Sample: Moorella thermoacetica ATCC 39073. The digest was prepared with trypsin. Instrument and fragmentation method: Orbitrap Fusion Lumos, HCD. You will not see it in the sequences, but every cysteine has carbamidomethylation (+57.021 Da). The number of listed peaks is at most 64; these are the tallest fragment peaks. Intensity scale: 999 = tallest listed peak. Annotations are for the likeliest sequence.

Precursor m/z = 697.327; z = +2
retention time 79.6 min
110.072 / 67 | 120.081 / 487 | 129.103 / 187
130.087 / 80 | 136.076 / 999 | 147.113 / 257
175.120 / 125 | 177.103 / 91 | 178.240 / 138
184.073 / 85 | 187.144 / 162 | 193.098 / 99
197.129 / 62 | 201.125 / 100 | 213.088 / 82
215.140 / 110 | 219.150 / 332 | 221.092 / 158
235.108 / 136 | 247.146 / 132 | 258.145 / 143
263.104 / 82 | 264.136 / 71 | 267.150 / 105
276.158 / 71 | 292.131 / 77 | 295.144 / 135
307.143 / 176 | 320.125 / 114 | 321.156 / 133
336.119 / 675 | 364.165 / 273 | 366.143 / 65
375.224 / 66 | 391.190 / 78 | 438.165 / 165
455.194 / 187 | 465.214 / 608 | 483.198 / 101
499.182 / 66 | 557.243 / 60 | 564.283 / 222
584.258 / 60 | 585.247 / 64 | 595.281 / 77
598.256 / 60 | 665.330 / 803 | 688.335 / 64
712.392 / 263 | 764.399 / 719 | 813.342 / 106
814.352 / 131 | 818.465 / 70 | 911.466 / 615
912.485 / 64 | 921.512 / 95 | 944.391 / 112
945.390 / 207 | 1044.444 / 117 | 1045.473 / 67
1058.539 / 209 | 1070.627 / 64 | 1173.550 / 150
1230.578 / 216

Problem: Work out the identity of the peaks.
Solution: 147.113: y1 +K | 307.143: y2 +C | 364.165: y3 +G | 465.214: y4 +T | 564.283: y5 +V | 665.330: y6 +T | 764.399: y7 +V | 911.466: y8 +F | 1058.539: y9 +F | 1173.550: y10 +D | 1230.578: y11 +G | 221.092: b2 +YG | 336.119: b3 +D | 129.103: y1-18 | 130.087: y1-17 | 193.098: a2 | 201.125: internal VT | 219.150: internal FV-28 | 235.108: internal DF-28 | 247.146: internal FV | 258.145: internal VTG | 263.104: internal DF | 267.150: internal FF-28 | 295.144: internal FF | 320.125: internal GDF | 120.081: imm. F | 136.076: imm. Y

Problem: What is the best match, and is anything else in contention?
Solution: {"YGDFFVTVTGCK": 0.99}

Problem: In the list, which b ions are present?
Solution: b2 and b3.